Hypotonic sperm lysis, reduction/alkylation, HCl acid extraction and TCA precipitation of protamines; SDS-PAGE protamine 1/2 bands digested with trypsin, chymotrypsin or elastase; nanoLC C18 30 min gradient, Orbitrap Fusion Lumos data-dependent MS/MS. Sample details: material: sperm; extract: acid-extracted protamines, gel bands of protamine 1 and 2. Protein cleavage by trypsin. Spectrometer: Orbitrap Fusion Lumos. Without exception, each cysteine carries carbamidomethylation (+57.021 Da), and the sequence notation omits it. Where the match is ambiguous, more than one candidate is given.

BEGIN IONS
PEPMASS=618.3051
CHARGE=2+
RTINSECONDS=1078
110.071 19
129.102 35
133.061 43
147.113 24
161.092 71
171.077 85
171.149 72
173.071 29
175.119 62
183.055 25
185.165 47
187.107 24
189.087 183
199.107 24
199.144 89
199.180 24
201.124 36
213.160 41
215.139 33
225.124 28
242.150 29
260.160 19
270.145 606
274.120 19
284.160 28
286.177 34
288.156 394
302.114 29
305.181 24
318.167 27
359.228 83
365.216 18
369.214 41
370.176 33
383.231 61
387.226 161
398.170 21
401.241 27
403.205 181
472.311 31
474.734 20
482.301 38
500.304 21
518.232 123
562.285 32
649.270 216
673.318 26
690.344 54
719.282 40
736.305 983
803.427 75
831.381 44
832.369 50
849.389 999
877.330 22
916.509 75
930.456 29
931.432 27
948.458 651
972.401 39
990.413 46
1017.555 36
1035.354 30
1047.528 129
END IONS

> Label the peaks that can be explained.
175.119 is y1 | 403.205 is y3 | 518.232 is y4 | 649.270 is y5 | 736.305 is y6 | 849.389 is y7 | 948.458 is y8 | 474.734 is y8++ | 1047.528 is y9 | 189.087 is b2 | 288.156 is b3 | 387.226 is b4 | 500.304 is b5 | 719.282 is y6-NH3 | 831.381 is y7-H2O | 832.369 is y7-NH3 | 930.456 is y8-H2O | 931.432 is y8-NH3 | 171.077 is b2-H2O | 270.145 is b3-H2O | 369.214 is b4-H2O | 482.301 is b5-H2O | 161.092 is a2 | 260.160 is a3 | 359.228 is a4 | 472.311 is a5 | 171.149 is int(VV-CO) | 185.165 is int(VL-CO) | 187.107 is int(SV) | 199.144 is int(VV) | 201.124 is int(LS) | 213.160 is int(VL) | 286.177 is int(SVV)

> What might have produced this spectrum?
TSVVLSMDNNR
Chance of being right: 0.99

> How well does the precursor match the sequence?
Error in ppm: -1.6 (calculated m/z 618.3061).